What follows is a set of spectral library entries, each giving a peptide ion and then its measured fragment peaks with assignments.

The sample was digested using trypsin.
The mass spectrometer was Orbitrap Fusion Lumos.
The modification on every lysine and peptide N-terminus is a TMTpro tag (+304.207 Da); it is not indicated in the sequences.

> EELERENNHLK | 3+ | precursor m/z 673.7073
m=226.811 h=0.014
m=226.826 h=0.058
m=230.169 h=0.052
m=233.179 h=0.039
m=290.185 h=0.021
m=305.214 h=0.039 <cleaved tag>
m=351.237 h=0.026 <y3++>
m=388.289 h=0.021
m=403.269 h=0.021
m=407.276 h=0.015
m=434.257 h=0.047 <b1+>
m=450.317 h=0.012
m=451.320 h=0.178 <y1+>
m=481.268 h=0.024 <b5++>
m=531.793 h=0.019
m=540.324 h=0.010
m=541.325 h=0.011
m=563.300 h=0.056 <b2+>
m=564.404 h=0.102 <y2+>
m=607.849 h=0.066 <y7++>
m=659.828 h=0.047 <b8++>
m=662.358 h=0.041
m=667.703 h=0.051 <precursor-H2O+++>
m=668.033 h=0.285 <precursor-NH3+++>
m=701.462 h=0.050 <y3+>
m=714.362 h=0.083
m=719.848 h=0.032 <b9-NH3++>
m=728.359 h=0.123 <b9++>
m=784.901 h=0.110 <b10++>
m=793.432 h=0.056 <y10++>
m=793.907 h=0.073
m=805.427 h=0.038 <b4+>
m=857.955 h=0.052
m=884.957 h=0.021
m=886.969 h=0.019
m=893.973 h=0.097
m=895.474 h=0.077
m=899.974 h=0.020
m=920.978 h=0.267
m=923.987 h=0.140
m=929.491 h=1.000
m=931.493 h=0.425
m=932.499 h=0.535
m=1040.578 h=0.012 <y6-H2O+>
m=1058.586 h=0.023 <y6+>
m=1073.536 h=0.010 <b6-NH3+>
m=1187.564 h=0.010 <b7-NH3+>
m=1204.600 h=0.012 <b7+>
m=1266.568 h=0.010
m=1296.682 h=0.015
m=1301.622 h=0.012 <b8-NH3+>
m=1318.647 h=0.030 <b8+>
m=1407.662 h=0.023
m=1411.689 h=0.012
m=1414.673 h=0.010
m=1425.694 h=0.021
m=1455.704 h=0.038 <b9+>
m=1540.792 h=0.015 <a10+>
m=1553.755 h=0.011
m=1568.790 h=0.027 <b10+>
m=1625.790 h=0.036
m=1679.818 h=0.078
m=1687.833 h=0.033
m=1691.847 h=0.036
m=1696.838 h=0.250
m=1704.848 h=0.146
m=1708.876 h=0.145
m=1724.827 h=0.043
m=1732.837 h=0.031
m=1737.874 h=0.033
Confidence in the match: high

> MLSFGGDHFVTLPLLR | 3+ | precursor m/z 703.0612
m=110.071 h=0.565 <H immonium>
m=120.081 h=0.122 <F immonium>
m=175.118 h=0.172 <y1+>
m=207.112 h=0.031
m=211.144 h=0.075 <int LP>
m=225.098 h=0.073
m=226.821 h=0.475
m=230.077 h=0.035 <int GGD>
m=230.170 h=0.034
m=236.066 h=0.049
m=257.139 h=0.068 <int HF-CO>
m=271.176 h=0.053 <y2-NH3+>
m=285.134 h=0.064 <int HF>
m=305.215 h=0.055 <cleaved tag>
m=323.225 h=0.036
m=324.227 h=0.048 <int LPL>
m=330.179 h=0.020
m=339.140 h=0.044
m=366.192 h=0.024
m=381.929 h=0.019
m=383.218 h=0.037
m=404.282 h=0.047
m=408.262 h=0.030 <a1+>
m=420.735 h=0.033
m=436.255 h=0.188 <b1+>
m=451.319 h=0.129
m=457.287 h=0.073
m=481.312 h=0.211 <y4-NH3+>
m=486.206 h=0.031
m=498.338 h=0.474 <y4+>
m=548.335 h=0.119 <y9++>
m=549.339 h=0.163 <b2+>
m=552.283 h=0.089
m=561.290 h=0.513
m=564.404 h=0.061
m=566.281 h=0.062 <b8-H2O++>
m=575.286 h=0.697 <b8++>
m=611.424 h=0.152 <y5+>
m=618.372 h=0.121
m=634.821 h=0.143
m=636.369 h=0.289 <b3+>
m=648.821 h=0.245 <b9++>
m=697.053 h=0.050 <precursor-H2O+++>
m=698.355 h=0.165 <b10++>
m=712.470 h=0.747 <y6+>
m=717.442 h=0.061
m=739.875 h=0.206 <b11-H2O++>
m=748.877 h=0.062 <b11++>
m=783.440 h=0.126 <b4+>
m=811.537 h=0.959 <y7+>
m=830.526 h=0.049
m=836.462 h=0.047 <y15++>
m=840.456 h=0.099 <b5+>
m=897.481 h=0.080 <b6+>
m=914.502 h=0.036
m=931.574 h=0.040
m=958.605 h=0.829 <y8+>
m=968.015 h=0.036
m=973.517 h=0.038
m=974.015 h=0.061
m=976.524 h=0.052
m=1011.508 h=0.065
m=1012.507 h=1.000 <b7+>
m=1095.667 h=0.195 <y9+>
m=1210.692 h=0.038 <y10+>
m=1267.712 h=0.040 <y11+>
m=1317.443 h=0.026
m=1324.739 h=0.165 <y12+>
m=1471.802 h=0.075 <y13+>
m=1479.502 h=0.023
m=1558.843 h=0.117 <y14+>
m=1597.560 h=0.025
m=1665.405 h=0.025
m=1671.912 h=0.063 <y15+>
Confidence in the match: high

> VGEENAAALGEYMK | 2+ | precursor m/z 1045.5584
m=226.812 h=0.278
m=226.827 h=1.000
m=230.170 h=0.385
m=233.180 h=0.138
m=249.847 h=0.131
m=251.103 h=0.210
m=305.215 h=0.414 <cleaved tag>
m=324.404 h=0.121
m=367.233 h=0.837
m=376.288 h=0.290 <a1+>
m=395.228 h=0.323
m=398.168 h=0.189
m=404.283 h=0.771 <b1+>
m=404.316 h=0.116
m=451.319 h=0.941 <y1+>
m=526.231 h=0.158
m=582.362 h=0.241 <y2+>
m=590.346 h=0.217 <b3+>
m=614.384 h=0.394
m=681.384 h=0.246
m=715.771 h=0.131
m=719.392 h=0.146 <b4+>
m=720.394 h=0.182
m=745.421 h=0.514 <y3+>
m=745.543 h=0.138
m=777.449 h=0.187
m=781.130 h=0.123
m=789.388 h=0.164
m=831.081 h=0.310
m=833.431 h=0.515 <b5+>
m=847.476 h=0.150
m=848.484 h=0.265
m=850.952 h=0.255
m=851.451 h=0.502
m=901.471 h=0.212
m=904.470 h=0.529 <b6+>
m=931.485 h=0.595 <y5+>
m=946.545 h=0.170
m=954.483 h=0.131
m=975.504 h=0.726 <b7+>
m=983.507 h=0.167
m=1028.536 h=0.232 <b8-H2O+>
m=1037.058 h=0.190
m=1037.543 h=0.229
m=1047.541 h=0.600
m=1116.609 h=0.290
m=1140.573 h=0.178
m=1155.990 h=0.156
m=1159.626 h=0.285 <b9+>
m=1186.645 h=0.212 <y8+>
m=1187.649 h=0.357
m=1246.114 h=0.253
m=1346.701 h=0.233
m=1509.773 h=0.216
m=1687.840 h=0.270
m=1929.969 h=0.595
m=1933.964 h=0.218
m=1934.998 h=0.162
m=1935.991 h=0.297
m=1936.991 h=0.480
Confidence in the match: high